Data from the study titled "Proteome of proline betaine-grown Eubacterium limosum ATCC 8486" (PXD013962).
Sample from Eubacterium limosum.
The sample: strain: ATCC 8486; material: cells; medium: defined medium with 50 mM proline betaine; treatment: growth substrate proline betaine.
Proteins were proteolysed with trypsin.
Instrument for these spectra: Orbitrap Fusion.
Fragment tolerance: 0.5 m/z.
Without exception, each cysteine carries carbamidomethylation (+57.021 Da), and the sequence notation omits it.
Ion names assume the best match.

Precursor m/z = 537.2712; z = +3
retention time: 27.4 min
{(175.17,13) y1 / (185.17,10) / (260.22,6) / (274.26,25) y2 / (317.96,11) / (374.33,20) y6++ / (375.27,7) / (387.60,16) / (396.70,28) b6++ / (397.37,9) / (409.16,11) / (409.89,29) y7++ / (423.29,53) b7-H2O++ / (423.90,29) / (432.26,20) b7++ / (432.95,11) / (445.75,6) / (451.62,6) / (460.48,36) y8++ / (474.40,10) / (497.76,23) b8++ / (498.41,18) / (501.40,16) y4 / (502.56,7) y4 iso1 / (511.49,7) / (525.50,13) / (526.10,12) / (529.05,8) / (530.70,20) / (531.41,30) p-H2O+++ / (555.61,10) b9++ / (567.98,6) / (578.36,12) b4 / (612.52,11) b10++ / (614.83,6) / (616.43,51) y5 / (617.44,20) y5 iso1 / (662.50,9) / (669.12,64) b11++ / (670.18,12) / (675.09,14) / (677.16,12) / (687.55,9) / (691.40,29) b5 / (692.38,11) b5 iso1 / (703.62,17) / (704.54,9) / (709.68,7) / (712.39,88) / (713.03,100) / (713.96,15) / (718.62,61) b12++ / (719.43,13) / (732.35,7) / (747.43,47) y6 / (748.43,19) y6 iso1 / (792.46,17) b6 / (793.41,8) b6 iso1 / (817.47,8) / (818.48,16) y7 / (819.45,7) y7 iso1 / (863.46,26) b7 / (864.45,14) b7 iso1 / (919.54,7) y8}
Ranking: {"REEYITAMDNIVR": 0.99}
Modifications: none
Chemical formula: C68H112N20O23S
Mass error: -0.8 ppm
Share of listed intensity explained: 57%
Measured neutral mass: 1608.792 Da
Residues whose order the peaks leave open: R1-Y4